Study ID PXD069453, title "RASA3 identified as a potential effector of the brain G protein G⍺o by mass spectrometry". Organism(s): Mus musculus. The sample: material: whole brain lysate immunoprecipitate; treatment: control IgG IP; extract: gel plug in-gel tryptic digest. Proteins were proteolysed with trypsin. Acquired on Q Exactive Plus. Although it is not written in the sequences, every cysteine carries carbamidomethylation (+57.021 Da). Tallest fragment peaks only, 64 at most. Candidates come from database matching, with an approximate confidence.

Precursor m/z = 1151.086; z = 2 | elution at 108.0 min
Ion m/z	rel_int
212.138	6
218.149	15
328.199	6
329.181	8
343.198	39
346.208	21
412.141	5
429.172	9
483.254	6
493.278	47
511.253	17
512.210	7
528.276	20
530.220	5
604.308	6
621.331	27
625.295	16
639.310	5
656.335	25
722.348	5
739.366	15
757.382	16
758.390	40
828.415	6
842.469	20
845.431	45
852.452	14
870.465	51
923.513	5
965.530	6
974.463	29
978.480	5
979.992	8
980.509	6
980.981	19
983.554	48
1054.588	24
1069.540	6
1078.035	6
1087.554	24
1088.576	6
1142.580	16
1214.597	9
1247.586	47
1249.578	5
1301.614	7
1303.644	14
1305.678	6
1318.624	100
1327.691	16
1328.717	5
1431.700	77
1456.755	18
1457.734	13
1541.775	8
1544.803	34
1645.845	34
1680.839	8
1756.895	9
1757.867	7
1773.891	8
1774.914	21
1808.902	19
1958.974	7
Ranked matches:
1. KVDGQQTIIACIESHQFQAK | 99%
Mods: only the fixed ones
Matched intensity: 85%
Bonds covered: 16 of 19
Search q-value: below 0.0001
From protein: F-actin-capping protein subunit alpha-2 (Capza2, P47754)
Position in protein: 147-166
Organism: Mus musculus
Observed mass: 2300.157 Da
Identified fragments:
y11: 1318.624
y12: 1431.700
b8: 870.465
b9: 983.554
y4: 493.278
y10: 1247.586
y7: 845.431
y6: 758.390
b3: 343.198
y14: 1645.845
y13: 1544.803
y8: 974.463
y5: 621.331
b6: 656.335
b10: 1054.588
y9: 1087.554
y3: 346.208
a8: 842.469
b5: 528.276
b16: 1808.902
b13: 1456.755
b5-NH3: 511.253
precursor-NH3^2: 1142.580
b7: 757.382
b12: 1327.691
y2: 218.149
b7-H2O: 739.366
b8-H2O: 852.452
int(DGQQ): 429.172
y15-NH3: 1756.895
b15: 1680.839
y3-NH3: 329.181
y17^2: 979.992
y15: 1773.891
y17: 1958.974
y11-NH3: 1301.614
b19^2: 1078.035
y5-NH3: 604.308
y9-H2O: 1069.540
y3-H2O: 328.199
b9-H2O: 965.530
b6-NH3: 639.310
b17^2: 978.480